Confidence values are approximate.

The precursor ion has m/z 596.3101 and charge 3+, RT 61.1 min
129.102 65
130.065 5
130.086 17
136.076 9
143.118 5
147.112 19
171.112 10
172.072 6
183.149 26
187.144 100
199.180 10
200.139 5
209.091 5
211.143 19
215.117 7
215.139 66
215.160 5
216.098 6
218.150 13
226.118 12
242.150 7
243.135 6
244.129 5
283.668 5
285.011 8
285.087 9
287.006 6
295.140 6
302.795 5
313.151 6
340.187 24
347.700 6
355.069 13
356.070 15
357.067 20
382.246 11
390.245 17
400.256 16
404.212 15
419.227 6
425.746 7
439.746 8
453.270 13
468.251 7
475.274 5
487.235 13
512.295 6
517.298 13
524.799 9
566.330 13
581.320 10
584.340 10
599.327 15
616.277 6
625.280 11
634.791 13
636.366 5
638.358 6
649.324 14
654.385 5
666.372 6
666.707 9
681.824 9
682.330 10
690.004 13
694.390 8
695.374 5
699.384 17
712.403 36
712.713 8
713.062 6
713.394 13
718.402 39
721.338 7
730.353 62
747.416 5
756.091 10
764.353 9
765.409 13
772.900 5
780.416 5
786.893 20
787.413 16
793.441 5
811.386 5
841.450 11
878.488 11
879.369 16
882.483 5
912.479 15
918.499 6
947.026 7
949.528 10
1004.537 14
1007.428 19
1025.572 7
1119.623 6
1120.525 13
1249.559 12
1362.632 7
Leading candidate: TLLPLELQDDGSDSRK
Chance of being right: 99%
Other contenders: none
Mods: none
Molecular formula: C75H127N21O29
Calculated mass: 1785.9109 Da
Error: -1.3 ppm
Backbone bonds with an ion: 11 of 15
Source protein: Vacuolar protein sorting-associated protein 72 homolog (Vps72, Q62481)
Taxon: Mus musculus
Precursor neutral mass: 1785.908 Da
Order not fixed by the main ion series: T1-L2, G11-D13, S14-R15
Fragment annotation: 147.112 -> y1+, 390.245 -> y3+, 649.324 -> y6+, 764.353 -> y7+, 879.369 -> y8+, 1007.428 -> y9+, 1120.525 -> y10+, 1249.559 -> y11+, 625.280 -> y11++, 1362.632 -> y12+, 681.824 -> y12++, 730.353 -> y13++, 487.235 -> y13+++, 786.893 -> y14++, 215.139 -> b2+, 129.102 -> y1-H2O+, 130.086 -> y1-NH3+, 616.277 -> y11-H2O++, 721.338 -> y13-H2O++, 187.144 -> a2+, 340.187 -> internal PLE, 453.270 -> internal LPLE, 682.330 -> y12++ 13C

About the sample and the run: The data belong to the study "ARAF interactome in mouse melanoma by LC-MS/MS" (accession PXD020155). The analysed material came from Mus musculus. Enzymatic digestion was performed using trypsin. Recorded with HCD fragmentation (instrument: Q Exactive HF-X).